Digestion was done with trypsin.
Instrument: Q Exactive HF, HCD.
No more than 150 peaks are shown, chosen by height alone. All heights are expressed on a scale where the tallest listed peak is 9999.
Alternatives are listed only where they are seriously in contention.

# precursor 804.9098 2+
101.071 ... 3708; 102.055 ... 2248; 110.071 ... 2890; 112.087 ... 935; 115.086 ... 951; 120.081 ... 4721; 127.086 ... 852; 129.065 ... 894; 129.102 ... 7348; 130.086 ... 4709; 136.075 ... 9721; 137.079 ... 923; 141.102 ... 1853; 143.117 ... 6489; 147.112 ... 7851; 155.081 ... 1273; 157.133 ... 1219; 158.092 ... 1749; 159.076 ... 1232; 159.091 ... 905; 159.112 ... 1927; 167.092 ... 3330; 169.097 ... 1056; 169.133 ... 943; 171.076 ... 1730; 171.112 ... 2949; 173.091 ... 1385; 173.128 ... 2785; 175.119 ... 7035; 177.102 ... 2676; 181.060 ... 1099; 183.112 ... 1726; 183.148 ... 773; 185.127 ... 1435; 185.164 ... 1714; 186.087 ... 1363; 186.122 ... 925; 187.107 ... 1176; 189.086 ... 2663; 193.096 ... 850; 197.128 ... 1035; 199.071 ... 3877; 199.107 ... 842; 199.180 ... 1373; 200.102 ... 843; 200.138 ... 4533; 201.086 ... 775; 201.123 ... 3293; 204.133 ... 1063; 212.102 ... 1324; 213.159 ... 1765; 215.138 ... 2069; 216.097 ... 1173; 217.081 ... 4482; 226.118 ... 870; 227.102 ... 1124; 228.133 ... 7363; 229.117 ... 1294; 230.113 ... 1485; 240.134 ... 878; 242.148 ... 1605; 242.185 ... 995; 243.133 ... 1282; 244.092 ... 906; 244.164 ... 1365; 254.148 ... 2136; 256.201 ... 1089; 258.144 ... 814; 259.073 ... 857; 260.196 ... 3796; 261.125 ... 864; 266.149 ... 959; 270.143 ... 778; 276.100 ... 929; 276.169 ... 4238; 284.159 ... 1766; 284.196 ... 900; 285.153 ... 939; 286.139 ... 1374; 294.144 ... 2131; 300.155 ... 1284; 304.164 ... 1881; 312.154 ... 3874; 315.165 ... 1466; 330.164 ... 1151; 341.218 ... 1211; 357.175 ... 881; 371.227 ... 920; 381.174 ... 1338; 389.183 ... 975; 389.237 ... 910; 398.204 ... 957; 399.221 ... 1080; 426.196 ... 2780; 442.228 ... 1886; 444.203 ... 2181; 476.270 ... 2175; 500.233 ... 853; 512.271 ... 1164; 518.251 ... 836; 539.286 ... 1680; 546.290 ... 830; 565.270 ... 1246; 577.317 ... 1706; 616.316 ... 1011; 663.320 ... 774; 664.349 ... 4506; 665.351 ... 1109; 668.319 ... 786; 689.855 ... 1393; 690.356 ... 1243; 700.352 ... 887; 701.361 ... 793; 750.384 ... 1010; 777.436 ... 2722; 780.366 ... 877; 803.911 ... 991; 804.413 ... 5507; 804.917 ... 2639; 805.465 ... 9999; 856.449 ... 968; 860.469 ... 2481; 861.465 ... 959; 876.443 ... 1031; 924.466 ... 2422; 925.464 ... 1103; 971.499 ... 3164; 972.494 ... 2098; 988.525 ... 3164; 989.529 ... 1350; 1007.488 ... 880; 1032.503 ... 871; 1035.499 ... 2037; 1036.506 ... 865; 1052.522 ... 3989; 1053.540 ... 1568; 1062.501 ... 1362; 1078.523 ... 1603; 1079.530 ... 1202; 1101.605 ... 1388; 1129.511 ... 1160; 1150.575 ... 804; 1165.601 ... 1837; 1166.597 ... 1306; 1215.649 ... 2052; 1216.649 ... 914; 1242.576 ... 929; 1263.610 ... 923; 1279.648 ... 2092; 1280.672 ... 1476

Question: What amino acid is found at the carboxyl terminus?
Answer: Lysine [K].

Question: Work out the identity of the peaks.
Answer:
147.11 → y1 +K
260.20 → y2 +I
389.24 → y3 +E
476.27 → y4 +S
577.32 → y5 +T
664.35 → y6 +S
777.44 → y7 +I
924.47 → y8 +M[+15.9949]
1052.52 → y9 +Q
1165.60 → y10 +I
1279.65 → y11 +N
217.08 → b2 +ES
330.16 → b3 +I
444.20 → b4 +N
1032.50 → b9
129.10 → y1-18
130.09 → y1-17
242.19 → y2-18
371.23 → y3-18
860.47 → y8-64
988.53 → y9-64
1035.50 → y9-17
518.25 → y9-17(2+)
1101.61 → y10-64
1215.65 → y11-64
199.07 → b2-18
312.15 → b3-18
426.20 → b4-18
539.29 → b5-18
668.32 → b6-17
102.06 → a1
189.09 → a2
315.17 → SIN internal
341.22 → INI internal
389.18 → IQM[+15.9949] internal
101.07 → imm. Q
665.35 → y6 iso1
861.47 → y8-64 iso1
925.46 → y8 iso1
989.53 → y9-64 iso1
1036.51 → y9-17 iso1
1166.60 → y10 iso1
1216.65 → y11-64 iso1

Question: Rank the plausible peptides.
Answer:
- ESINIQM[+15.9949]ISTSEIK - very strong, 99%